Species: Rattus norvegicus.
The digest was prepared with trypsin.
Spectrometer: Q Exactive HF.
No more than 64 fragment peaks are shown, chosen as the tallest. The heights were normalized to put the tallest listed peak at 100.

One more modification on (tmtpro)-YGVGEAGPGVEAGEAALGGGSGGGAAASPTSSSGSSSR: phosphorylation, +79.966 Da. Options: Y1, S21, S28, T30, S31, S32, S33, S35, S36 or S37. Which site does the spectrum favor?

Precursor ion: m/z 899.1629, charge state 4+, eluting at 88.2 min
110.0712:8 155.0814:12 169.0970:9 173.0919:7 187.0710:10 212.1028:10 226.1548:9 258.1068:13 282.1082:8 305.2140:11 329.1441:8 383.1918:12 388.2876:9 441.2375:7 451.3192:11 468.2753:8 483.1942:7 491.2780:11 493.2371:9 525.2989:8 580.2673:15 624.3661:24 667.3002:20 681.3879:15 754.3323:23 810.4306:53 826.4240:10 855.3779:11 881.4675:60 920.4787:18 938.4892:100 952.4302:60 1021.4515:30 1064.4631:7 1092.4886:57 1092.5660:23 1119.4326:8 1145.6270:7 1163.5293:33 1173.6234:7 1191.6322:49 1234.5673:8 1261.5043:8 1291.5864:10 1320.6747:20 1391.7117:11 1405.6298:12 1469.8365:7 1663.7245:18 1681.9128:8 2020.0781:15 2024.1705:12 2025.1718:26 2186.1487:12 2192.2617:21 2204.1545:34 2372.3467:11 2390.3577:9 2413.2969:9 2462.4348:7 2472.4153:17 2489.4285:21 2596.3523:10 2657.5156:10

S28 is the modified position, so the peptide reads (tmtpro)-YGVGEAGPGVEAGEAALGGGSGGGAAAS(ph)PTSSSGSSSR. y9 at 855.3779 and y10 at 952.4302: consistent with S28, not with T30. With the modification on S28 there is a fit to y8 at 754.3323, y9 at 855.3779 and y10 at 952.4302; with it on S31 there is not. For y7 at 667.3002, y8 at 754.3323 and y10 at 952.4302, S28 gives a match and placement on S32 gives none.

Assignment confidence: 0.99
Ions assigned: 493.2371 = y5; 580.2673 = y6; 667.3002 = y7; 754.3323 = y8; 855.3779 = y9; 952.4302 = y10; 1119.4326 = y11; 1261.5043 = y13; 468.2753 = b1; 525.2989 = b2; 624.3661 = b3; 681.3879 = b4; 810.4306 = b5; 881.4675 = b6; 938.4892 = b7; 1092.5660 = b9; 1191.6322 = b10; 1320.6747 = b11; 1391.7117 = b12; 1021.4515 = y11-H3PO4; 1092.4886 = y12-H3PO4; 1163.5293 = y13-H3PO4; 1234.5673 = y14-H3PO4; 1291.5864 = y15-H3PO4; 1405.6298 = y17-H3PO4; 1663.7245 = y21-H3PO4; 920.4787 = b7-H2O; 1173.6234 = b10-H2O; 155.0814 = internal GP; 187.0710 = internal GE; 212.1028 = internal GPG; 258.1068 = internal GEA; 329.1441 = internal AGEA; 383.1918 = internal PGVE; 305.2140 = cleaved tag